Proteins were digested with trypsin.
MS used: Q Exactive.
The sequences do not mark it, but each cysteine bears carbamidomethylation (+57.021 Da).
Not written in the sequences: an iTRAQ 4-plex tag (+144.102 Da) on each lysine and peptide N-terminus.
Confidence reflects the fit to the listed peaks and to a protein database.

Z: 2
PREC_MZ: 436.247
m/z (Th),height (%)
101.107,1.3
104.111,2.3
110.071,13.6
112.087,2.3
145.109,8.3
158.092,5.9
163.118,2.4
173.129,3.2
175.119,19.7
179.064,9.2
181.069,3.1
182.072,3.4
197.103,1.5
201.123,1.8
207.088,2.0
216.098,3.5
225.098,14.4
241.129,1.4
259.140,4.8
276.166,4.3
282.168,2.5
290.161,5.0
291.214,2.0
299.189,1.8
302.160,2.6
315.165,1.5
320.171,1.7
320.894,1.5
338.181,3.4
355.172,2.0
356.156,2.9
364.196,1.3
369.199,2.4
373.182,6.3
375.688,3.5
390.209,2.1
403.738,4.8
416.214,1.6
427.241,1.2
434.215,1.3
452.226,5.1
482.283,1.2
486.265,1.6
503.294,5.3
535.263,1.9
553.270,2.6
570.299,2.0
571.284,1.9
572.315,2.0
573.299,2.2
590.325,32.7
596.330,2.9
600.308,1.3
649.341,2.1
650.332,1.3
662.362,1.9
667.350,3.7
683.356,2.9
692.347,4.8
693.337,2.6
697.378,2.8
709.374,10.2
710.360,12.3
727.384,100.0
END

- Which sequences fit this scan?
  HSLASGR
Certainty: 90%
Also possible: none in contention

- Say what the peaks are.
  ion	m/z
imm H	110.071
imm R-NH3	112.087
cleaved tag	145.109
y1-NH3	158.092
y1	175.119
internal ASG	216.098
b1	282.168
b2	369.199
y4-NH3	373.182
y4	390.209
precursor-H2O^2	427.241
b3	482.283
y5-NH3	486.265
y5	503.294
y6-H2O	572.315
y6-NH3	573.299
y6	590.325
b6	697.378

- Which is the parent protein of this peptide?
  Synphilin-1 (Sncaip, Q99ME3), residues 723 to 729.

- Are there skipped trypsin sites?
  Missed cleavages: none.

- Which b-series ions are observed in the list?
  b1, b2, b3 and b6.